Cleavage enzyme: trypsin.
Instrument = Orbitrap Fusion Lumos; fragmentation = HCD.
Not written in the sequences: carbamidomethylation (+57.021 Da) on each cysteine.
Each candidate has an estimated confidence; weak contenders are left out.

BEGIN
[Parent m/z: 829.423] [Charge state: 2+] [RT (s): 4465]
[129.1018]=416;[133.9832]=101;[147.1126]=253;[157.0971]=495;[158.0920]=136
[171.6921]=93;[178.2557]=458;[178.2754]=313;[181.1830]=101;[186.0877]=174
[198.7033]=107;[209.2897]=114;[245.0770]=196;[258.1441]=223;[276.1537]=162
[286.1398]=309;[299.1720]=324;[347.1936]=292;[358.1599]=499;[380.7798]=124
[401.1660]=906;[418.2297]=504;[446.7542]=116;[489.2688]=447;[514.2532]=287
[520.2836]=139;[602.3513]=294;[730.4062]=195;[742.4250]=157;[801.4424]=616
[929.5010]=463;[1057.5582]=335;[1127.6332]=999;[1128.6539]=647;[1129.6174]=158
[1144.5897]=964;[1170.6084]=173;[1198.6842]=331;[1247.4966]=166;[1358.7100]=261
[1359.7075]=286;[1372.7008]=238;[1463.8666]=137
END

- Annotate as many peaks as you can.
  y1 +K (147.1126) | y2 +E (276.1537) | y3 +A (347.1936) | y4 +A (418.2297) | y5 +A (489.2688) | y6 +L (602.3513) | y7 +Q (730.4062) | y8 +A (801.4424) | y9 +Q (929.5010) | y10 +Q (1057.5582) | y11 +S (1144.5897) | y13 +DL (1372.7008) | b1 +[Carbamyl]-I (157.0971) | b2 +E (286.1398) | b3 +D (401.1660) | b4 +L (514.2532) | y10-H2O++ (520.2836) | a1 (129.1018) | a2 (258.1441) | ED internal (245.0770) | EDL internal (358.1599)

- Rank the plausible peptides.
  [Carbamyl]-IEDLSQQAQLAAAEK (confidence 85%)

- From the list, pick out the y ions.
  y1, y2, y3, y4, y5, y6, y7, y8, y9, y10, y11 and y13.

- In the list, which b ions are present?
  b1, b2, b3 and b4.

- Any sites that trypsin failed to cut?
  None were missed.

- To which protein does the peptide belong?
  Nascent polypeptide-associated complex subunit alpha (Naca, Q60817), residues 128 to 142.